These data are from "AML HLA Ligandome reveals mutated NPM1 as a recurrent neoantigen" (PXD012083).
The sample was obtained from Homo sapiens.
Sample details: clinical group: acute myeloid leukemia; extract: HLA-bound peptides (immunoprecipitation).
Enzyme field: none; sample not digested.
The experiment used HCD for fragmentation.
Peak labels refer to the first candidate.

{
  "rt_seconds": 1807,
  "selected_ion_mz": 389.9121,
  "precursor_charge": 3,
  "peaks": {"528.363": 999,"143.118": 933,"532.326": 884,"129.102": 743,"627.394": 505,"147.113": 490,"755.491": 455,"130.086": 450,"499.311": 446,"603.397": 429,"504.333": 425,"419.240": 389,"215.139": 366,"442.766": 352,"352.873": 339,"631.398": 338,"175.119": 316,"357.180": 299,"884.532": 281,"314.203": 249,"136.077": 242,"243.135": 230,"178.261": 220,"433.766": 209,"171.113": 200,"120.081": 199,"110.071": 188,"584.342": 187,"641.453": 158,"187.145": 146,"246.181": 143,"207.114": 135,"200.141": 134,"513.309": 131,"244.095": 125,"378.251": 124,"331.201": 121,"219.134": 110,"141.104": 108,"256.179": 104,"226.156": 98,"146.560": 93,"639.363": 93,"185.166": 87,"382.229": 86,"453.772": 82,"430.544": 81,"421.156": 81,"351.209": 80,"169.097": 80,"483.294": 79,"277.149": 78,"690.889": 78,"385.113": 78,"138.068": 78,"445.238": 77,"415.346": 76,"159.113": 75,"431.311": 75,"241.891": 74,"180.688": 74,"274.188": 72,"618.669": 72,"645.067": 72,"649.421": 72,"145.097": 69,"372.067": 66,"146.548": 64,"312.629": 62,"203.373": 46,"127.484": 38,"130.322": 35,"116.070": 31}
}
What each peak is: 175.119 [y1 +R] | 431.311 [y3 +KK] | 528.363 [y4 +P] | 641.453 [y5 +L] | 755.491 [y6 +N] | 378.251 [y6++] | 884.532 [y7 +E] | 442.766 [y7++] | 499.311 [y8++ +I] | 171.113 [b2 +AV] | 433.766 [y7-H2O++] | 143.118 [a2] | 357.180 [int(IEN)]
Assignment: AVIENLPKKR (high)
Modified residues: none
Elemental formula: C52H94N16O14
Mass error: +0.8 ppm
Intensity explained: 32%
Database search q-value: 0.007
Neutral mass: 1166.714 Da
Order not fixed by the main ion series: A1-V2